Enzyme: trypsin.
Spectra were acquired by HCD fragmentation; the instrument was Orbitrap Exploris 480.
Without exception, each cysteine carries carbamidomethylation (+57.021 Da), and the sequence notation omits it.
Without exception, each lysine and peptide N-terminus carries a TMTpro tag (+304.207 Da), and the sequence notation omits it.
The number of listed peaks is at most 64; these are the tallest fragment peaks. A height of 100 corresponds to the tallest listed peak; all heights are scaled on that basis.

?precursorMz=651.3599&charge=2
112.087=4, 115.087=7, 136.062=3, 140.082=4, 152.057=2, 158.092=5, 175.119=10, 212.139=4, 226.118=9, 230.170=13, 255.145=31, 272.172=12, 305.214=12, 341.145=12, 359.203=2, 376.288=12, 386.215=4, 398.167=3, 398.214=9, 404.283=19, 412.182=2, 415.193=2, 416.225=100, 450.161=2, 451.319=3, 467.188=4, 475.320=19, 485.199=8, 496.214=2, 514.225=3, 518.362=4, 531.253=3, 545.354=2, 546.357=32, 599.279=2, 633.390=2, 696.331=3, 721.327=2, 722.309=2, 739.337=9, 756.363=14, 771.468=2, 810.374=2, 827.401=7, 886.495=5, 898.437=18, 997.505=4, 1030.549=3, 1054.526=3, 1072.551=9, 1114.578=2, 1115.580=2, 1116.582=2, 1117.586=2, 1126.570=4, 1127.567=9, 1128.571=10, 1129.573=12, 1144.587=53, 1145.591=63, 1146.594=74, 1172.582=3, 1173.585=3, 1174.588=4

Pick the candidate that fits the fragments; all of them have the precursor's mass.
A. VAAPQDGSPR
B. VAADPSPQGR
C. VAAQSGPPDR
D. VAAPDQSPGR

A. Matched fragment ions of the b and y series: 14 for A, 7 for B, 7 for C and 9 for D.

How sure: very strong, 99%
Fragment annotation:
ion	m/z
y4	416.225
b3	546.357
y2-NH3	255.145
b1	404.283
b2	475.320
y9	898.437
y7	756.363
a1	376.288
internal-PQD	341.145
y2	272.172
whole tag	305.214
y1	175.119
y4-H2O	398.214
y7-NH3	739.337
internal-PQ	226.118
internal-PQDGS	485.199
y8	827.401
b6	886.495
y1-NH3	158.092
Imm-R-NH3	112.087
a3	518.362
internal-PQDG	398.167
y5	531.253
y5-NH3	514.225
b8	1030.549
y3	359.203
b5	771.468
y8-NH3	810.374
internal-APQD	412.182